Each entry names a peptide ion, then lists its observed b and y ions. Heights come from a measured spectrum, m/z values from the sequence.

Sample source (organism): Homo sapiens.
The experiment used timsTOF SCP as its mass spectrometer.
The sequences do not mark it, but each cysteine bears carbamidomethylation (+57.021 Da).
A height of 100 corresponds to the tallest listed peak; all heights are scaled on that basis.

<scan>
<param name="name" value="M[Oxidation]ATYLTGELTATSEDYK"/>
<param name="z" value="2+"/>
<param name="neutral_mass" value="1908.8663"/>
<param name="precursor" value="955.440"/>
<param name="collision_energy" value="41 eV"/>
<peak_mz>310.176 320.127 596.275 641.278 697.323 742.325 754.344 813.362 883.387 914.410 996.471 1213.558</peak_mz>
<h>69 78 63 75 100 34 63 81 8 93 66 79</h>
<annotation>"y2" "b3" "b5" "y5" "b6" "y6" "b7" "y7" "b8" "y8" "b9" "y11"</annotation>
</scan>

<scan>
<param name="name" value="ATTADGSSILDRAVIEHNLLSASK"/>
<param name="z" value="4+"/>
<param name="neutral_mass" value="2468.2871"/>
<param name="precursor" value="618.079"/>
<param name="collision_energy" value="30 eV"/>
<peak_mz>435.246 460.204 505.298 517.225 618.382 719.412 732.425 1005.553 1098.585</peak_mz>
<h>100 76 8 90 72 83 59 78 70</h>
<annotation>"y8^2" "b5" "y5" "b6" "y6" "y13^2" "y7" "y19^2" "y21^2"</annotation>
</scan>

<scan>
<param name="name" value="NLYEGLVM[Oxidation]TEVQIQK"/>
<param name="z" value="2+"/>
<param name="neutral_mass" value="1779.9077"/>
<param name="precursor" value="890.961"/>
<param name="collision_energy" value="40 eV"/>
<peak_mz>228.134 388.255 391.198 516.314 520.240 577.262 690.346 744.425 789.414 845.473 992.508 1037.497 1091.577</peak_mz>
<h>100 60 63 57 54 50 49 66 76 63 40 52 60</h>
<annotation>"b2" "y3" "b3" "y4" "b4" "b5" "b6" "y6" "b7" "y7" "y8" "b9" "y9"</annotation>
</scan>

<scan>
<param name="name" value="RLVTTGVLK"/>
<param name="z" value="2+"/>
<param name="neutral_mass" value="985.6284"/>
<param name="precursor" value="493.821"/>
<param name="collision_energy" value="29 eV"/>
<peak_mz>260.197 270.192 359.265 416.287 470.309 517.334 571.356 618.382 628.378 717.451 727.446 830.535 840.530</peak_mz>
<h>19 26 30 17 20 21 17 20 74 20 100 9 28</h>
<annotation>"y2" "b2" "y3" "y4" "b4" "y5" "b5" "y6" "b6" "y7" "b7" "y8" "b8"</annotation>
</scan>